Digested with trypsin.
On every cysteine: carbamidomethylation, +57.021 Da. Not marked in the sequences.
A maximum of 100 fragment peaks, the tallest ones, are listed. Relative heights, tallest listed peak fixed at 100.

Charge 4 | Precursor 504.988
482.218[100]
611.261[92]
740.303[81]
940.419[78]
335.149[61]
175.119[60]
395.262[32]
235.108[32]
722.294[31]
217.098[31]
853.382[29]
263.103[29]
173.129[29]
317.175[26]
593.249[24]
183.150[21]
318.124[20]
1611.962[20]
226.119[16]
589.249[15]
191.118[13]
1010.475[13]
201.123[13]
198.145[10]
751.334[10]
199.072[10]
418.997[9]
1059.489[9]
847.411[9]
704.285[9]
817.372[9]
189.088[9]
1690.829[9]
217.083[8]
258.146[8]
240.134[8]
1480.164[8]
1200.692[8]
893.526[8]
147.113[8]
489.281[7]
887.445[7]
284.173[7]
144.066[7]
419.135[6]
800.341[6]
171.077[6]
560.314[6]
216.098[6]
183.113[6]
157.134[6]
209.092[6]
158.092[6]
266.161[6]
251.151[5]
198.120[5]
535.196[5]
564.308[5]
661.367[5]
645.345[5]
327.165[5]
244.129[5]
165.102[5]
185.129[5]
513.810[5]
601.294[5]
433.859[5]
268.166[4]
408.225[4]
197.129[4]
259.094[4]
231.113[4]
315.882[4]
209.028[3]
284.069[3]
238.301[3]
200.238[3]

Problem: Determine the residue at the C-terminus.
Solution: The residue is arginine (R).

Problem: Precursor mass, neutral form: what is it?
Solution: (m/z − 1.00728) × 4 = 2015.923 Da.

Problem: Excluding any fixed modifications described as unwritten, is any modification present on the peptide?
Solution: No, nothing to report.

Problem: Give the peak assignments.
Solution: y1-NH3 = 158.092; int. IS-CO = 173.129; y1 = 175.119; int. IS-H2O = 183.113; int. DT-CO = 189.088; int. DT-H2O = 199.072; int. IS = 201.123; int. DT = 217.083; a2 = 235.108; int. DK = 244.129; int. EE = 259.094; b2 = 263.103; y2-NH3 = 318.124; y2 = 335.149; y3 = 482.218; y4-H2O = 593.249; y4 = 611.261; b6-H2O = 704.285; b6 = 722.294; y5 = 740.303; y6 = 853.382; y7 = 940.419

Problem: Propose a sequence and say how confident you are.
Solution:
  FDTDKDNKISIEEFCR: 99%